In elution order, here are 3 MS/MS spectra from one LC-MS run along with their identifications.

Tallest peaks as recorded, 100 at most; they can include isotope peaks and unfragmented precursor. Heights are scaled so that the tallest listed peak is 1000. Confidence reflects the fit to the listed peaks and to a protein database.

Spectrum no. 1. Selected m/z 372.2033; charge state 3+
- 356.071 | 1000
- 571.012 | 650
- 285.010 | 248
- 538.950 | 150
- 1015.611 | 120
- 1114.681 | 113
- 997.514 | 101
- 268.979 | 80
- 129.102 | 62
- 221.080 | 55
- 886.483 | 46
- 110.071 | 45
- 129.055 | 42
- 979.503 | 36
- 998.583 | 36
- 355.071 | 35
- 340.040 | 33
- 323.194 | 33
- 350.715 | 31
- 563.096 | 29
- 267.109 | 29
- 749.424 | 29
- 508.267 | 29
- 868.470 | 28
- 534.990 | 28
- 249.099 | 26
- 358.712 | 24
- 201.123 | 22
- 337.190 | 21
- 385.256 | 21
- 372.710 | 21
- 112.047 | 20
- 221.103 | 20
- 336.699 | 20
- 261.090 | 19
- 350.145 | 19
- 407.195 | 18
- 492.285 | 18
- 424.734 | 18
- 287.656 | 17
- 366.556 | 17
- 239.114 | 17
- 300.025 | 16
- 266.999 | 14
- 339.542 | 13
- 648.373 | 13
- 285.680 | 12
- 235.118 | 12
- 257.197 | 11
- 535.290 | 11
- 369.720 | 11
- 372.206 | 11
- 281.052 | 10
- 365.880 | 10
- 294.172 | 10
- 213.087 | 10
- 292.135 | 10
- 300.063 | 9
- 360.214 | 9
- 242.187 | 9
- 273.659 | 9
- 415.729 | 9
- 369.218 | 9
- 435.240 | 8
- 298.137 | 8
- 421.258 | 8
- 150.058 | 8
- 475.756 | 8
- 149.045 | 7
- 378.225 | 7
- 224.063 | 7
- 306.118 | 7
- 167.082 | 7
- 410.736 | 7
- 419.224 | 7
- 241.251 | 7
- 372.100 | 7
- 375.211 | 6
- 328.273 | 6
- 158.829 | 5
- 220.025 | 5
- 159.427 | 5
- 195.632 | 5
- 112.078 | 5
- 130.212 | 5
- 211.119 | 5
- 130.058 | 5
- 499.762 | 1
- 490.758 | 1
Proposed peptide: VEHTIKKEM
Probability: 0.90
Matched peaks: 150.058 -> y1 | 407.195 -> y3 | 535.290 -> y4 | 648.373 -> y5 | 749.424 -> y6 | 375.211 -> y6++ | 886.483 -> y7 | 508.267 -> y8++ | 261.090 -> y2-H2O | 868.470 -> y7-H2O | 997.514 -> y8-H2O | 201.123 -> a2 | 110.071 -> immonium H

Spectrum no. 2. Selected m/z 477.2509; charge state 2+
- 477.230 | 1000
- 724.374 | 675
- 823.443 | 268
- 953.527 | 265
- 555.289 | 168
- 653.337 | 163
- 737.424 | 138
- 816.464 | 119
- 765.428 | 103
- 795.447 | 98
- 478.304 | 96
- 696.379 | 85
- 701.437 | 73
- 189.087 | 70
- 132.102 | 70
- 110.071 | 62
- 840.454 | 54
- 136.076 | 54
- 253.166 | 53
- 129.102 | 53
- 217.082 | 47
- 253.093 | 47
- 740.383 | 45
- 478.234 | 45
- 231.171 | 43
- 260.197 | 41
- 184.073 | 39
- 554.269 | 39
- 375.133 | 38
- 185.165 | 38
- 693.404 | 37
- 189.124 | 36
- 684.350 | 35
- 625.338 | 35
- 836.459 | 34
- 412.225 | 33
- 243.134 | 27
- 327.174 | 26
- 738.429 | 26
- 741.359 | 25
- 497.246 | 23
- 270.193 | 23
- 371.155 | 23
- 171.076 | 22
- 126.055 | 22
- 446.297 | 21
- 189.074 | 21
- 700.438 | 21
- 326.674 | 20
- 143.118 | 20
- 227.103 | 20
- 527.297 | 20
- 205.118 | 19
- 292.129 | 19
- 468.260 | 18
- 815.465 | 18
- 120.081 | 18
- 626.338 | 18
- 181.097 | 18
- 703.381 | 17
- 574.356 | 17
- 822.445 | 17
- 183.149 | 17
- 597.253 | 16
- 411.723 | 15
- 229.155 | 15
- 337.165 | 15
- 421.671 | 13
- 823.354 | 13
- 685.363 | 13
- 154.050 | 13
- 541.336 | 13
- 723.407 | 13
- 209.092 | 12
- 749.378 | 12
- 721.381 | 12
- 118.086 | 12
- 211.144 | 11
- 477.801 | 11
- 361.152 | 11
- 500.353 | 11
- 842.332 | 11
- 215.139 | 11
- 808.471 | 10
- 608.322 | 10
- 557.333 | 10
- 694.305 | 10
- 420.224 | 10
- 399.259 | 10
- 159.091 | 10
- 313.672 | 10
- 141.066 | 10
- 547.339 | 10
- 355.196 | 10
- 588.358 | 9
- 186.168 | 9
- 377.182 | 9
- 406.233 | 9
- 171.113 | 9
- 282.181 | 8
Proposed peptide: SEYQSVKL
Probability: 0.90
Matched peaks: 132.102 -> y1 | 260.197 -> y2 | 446.297 -> y4 | 574.356 -> y5 | 737.424 -> y6 | 217.082 -> b2 | 694.305 -> b6 | 215.139 -> y4-NH3++ | 557.333 -> y5-NH3 | 189.087 -> a2 | 136.076 -> immonium Y | 738.429 -> y6 isotope

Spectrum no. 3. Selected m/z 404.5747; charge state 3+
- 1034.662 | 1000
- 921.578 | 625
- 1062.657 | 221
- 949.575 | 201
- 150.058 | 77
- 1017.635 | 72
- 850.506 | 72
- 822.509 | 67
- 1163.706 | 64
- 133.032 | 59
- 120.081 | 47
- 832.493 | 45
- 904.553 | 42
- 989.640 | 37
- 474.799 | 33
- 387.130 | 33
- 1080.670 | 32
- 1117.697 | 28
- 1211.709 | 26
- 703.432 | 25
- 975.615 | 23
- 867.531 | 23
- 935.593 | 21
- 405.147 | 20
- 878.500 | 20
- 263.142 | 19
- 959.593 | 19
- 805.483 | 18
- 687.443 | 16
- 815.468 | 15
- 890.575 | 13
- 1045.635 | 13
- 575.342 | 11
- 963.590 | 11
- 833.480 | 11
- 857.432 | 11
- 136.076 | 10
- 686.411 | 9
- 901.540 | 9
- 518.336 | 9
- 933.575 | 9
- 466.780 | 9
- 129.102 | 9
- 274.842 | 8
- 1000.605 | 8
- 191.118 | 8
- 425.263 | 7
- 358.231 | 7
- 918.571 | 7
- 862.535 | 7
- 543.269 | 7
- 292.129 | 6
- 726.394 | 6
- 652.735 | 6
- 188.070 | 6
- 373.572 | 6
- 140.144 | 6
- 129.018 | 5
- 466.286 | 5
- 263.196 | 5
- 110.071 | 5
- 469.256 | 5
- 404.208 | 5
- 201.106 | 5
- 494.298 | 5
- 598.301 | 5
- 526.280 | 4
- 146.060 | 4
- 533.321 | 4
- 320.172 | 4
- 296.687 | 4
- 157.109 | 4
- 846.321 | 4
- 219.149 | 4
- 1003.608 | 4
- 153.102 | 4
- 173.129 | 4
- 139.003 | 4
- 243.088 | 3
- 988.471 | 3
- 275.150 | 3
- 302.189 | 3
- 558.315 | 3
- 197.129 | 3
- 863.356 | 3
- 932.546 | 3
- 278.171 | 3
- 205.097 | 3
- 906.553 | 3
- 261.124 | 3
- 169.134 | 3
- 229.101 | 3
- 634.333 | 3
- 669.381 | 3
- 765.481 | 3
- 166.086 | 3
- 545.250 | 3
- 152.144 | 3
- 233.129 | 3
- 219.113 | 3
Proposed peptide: RYVRKFVLM
Probability: 0.99
Matched peaks: 150.058 -> y1 | 263.142 -> y2 | 320.172 -> b2 | 575.342 -> b4 | 703.432 -> b5 | 850.506 -> b6 | 949.575 -> b7 | 1062.657 -> b8 | 558.315 -> b4-NH3 | 686.411 -> b5-NH3 | 832.493 -> b6-H2O | 833.480 -> b6-NH3 | 932.546 -> b7-NH3 | 466.286 -> b7-H2O++ | 466.780 -> b7-NH3++ | 1045.635 -> b8-NH3 | 822.509 -> a6 | 921.578 -> a7 | 1034.662 -> a8 | 1211.709 -> precursor | 120.081 -> immonium F | 136.076 -> immonium Y
Looks chimeric with: KPMMKEFRF (3+), giving 166.086 -> y1 | 469.256 -> y3 | 598.301 -> y4 | 726.394 -> y5 | 857.432 -> y6 | 988.471 -> y7

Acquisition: Taxon: Homo sapiens. Sample conditions: material: primary tumor tissue (large intestine); clinical group: colorectal adenocarcinoma; extract: HLA class I peptides (W6/32 immunoprecipitation). Sample preparation did not include digestion with a protease. Tandem mass spectra were obtained on Orbitrap Ascend.